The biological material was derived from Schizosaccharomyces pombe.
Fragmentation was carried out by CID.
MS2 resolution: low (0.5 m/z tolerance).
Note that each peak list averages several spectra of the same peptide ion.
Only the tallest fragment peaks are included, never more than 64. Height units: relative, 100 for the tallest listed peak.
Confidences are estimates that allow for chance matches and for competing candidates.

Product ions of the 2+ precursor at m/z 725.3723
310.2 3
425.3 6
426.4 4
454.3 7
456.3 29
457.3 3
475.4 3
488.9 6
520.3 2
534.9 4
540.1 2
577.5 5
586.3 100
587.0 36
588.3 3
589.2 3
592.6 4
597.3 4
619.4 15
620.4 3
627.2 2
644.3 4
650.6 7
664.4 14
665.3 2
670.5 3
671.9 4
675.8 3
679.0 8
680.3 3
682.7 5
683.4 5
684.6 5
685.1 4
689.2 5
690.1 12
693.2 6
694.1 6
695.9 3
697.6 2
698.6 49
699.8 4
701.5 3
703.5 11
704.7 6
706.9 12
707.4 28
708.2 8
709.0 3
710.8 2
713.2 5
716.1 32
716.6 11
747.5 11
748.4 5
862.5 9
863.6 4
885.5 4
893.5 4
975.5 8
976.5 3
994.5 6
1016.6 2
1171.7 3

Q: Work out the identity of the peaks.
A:
- y4, 456.3
- y5 +Y, 619.4
- y6 +K, 747.5
- y7 +D, 862.5
- y8 +L, 975.5
- y10²⁺ +PV, 586.3
- b4, 475.4
- b5 +L, 588.3
- b6 +D, 703.5
- b8 +KY, 994.5
- prec-H2O²⁺, 716.1
- y5 13C, 620.4
- y6 13C, 748.4
- y7 13C, 863.6

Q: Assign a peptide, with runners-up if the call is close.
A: YDPVLDKYPPSR (0.99)

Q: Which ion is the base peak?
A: m/z 586.3 is y10²⁺: the last 10 residues (PVLDKYPPSR), charge 2+.

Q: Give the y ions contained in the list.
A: y4, y5, y6, y7, y8 and y10.

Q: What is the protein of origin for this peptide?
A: DNA-directed RNA polymerase I subunit rpa1 (rpa1, P15398), residues 1121 to 1132.